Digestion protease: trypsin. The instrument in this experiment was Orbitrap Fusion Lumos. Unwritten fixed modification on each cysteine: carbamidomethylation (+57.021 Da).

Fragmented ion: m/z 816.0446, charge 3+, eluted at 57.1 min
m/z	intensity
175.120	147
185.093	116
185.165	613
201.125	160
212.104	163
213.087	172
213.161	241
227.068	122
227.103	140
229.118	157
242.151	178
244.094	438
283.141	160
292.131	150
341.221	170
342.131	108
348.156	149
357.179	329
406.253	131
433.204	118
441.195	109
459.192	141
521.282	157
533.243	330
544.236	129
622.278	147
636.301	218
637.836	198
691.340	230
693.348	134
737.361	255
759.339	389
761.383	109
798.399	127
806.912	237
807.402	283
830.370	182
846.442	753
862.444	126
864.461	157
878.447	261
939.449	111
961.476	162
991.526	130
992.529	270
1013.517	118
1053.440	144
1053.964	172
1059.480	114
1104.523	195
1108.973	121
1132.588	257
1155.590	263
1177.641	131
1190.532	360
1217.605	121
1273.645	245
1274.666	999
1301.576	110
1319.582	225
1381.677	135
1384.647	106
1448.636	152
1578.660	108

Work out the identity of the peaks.
y3 +MKK at 406.253, y4 +D at 521.282, y5 +N(deam) at 636.301, y7 +PL at 846.442, y8 +D at 961.476, y11 +GGD at 1190.532, y12 +E at 1319.582, y13 +E at 1448.636, y18++ at 1053.440, b2 +VL at 213.161, b3 +Q at 341.221, y9-NH3 at 1059.480, y12-H2O at 1301.576, y19-NH3++ at 1108.973, a2 at 185.165, int(EGG) at 244.094

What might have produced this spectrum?
VLQYTTYEEEGGDDPLN(deam)DMKK
ID confidence: 0.98
Next best: n/a

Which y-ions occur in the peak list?
y3, y4, y5, y7, y8, y11, y12, y13 and y18.

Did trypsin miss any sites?
1 in total, after K20.

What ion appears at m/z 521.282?
At m/z 521.282: y4, corresponding to the last 4 residues (DMKK), charge 1+.

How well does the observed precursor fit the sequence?
Computed m/z 816.0371, giving +9.2 ppm error.